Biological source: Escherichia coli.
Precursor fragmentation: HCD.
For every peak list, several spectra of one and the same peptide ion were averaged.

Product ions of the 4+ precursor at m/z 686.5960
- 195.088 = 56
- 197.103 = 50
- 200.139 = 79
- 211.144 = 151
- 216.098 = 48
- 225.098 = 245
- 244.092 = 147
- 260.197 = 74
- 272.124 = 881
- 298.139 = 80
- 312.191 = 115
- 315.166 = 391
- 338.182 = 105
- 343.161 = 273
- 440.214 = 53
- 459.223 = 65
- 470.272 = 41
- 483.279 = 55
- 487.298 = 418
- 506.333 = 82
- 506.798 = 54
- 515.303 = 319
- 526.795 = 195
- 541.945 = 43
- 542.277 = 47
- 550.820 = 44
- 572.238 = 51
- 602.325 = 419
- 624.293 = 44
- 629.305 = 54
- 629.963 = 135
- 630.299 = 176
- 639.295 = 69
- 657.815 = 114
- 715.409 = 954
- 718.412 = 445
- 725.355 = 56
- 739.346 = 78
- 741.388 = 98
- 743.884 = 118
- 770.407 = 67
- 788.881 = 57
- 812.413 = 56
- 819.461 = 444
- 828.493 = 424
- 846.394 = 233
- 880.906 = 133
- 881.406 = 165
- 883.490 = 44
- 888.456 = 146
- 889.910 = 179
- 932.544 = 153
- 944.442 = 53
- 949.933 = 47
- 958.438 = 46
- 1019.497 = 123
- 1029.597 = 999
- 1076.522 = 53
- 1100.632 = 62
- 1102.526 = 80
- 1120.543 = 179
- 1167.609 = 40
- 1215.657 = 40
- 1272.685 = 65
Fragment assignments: 487.30 is y4, 602.33 is y5, 715.41 is y6, 828.49 is y7, 483.28 is y8^2, 526.80 is y9^2, 1167.61 is y10, 743.88 is y13^2, 812.41 is y14^2, 541.95 is y14^3, 741.39 is b6, 888.46 is b7, 1019.50 is b8, 1120.54 is b9, 629.31 is b10^2, 657.82 is b11^2, 739.35 is b12^2, 788.88 is b13^2, 846.39 is b14^2, 889.91 is b15^2, 958.44 is b16^2, 639.30 is b16^3, 470.27 is y4-NH3, 1102.53 is b9-H2O, 880.91 is b15-H2O^2, 949.93 is b16-NH3^2, 200.14 is a2, 195.09 is internal HG, 197.10 is internal SH-CO, 216.10 is internal DQ-CO, 225.10 is internal SH, 244.09 is internal DQ, 338.18 is internal SHI, 542.28 is y14^3+i, 881.41 is b15-H2O^2+i
Candidate: NLEREVFMTHGYVDSHIIDQALR (very strong, 99%)
Theoretical neutral mass: 2742.3548 Da
Bond coverage: 14 of 22
Protein match: Uncharacterized protein YmgC (ymgC, P75994)
Location: 18-40
Organism: Escherichia coli
Order taken from the database: N1-V6, Q20-R23